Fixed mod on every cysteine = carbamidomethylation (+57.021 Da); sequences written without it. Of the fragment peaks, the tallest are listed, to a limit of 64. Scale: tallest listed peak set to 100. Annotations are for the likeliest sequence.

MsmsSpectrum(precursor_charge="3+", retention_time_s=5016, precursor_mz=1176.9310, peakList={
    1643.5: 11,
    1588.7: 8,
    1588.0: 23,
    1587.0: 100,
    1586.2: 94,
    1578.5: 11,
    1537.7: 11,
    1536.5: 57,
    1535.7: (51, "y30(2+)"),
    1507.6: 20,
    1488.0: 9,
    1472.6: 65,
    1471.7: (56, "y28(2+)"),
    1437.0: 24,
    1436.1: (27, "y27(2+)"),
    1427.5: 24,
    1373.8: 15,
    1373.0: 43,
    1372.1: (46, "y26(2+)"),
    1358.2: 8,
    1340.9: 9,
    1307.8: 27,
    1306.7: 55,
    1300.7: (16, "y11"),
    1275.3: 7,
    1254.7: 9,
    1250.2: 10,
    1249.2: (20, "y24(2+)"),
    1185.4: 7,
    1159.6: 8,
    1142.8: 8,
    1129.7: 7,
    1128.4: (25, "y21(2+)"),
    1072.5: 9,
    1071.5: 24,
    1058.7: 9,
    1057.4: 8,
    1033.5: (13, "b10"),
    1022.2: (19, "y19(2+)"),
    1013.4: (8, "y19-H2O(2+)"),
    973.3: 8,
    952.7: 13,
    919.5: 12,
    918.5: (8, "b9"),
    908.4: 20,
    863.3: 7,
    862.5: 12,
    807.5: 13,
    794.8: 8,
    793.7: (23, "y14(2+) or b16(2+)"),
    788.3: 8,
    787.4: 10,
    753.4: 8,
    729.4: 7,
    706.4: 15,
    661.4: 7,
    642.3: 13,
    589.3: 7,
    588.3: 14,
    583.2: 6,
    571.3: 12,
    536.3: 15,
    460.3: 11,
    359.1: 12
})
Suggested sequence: NMITGAAQMDGAILVVAATDGPMPQTHEHVLLAR (probable)
Bonds covered: 9 of 33; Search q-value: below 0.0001; Protein: Elongation factor Tu (tuf, U1G9Y4); Species: Cutibacterium granulosum; Precursor neutral mass: 3527.771 Da

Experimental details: Sample species: Cutibacterium granulosum DSM 20700. Digestion: trypsin. Tandem mass spectra were obtained on Orbitrap Fusion Lumos by means of CID fragmentation. Expect fragment mass errors of up to 0.5 m/z.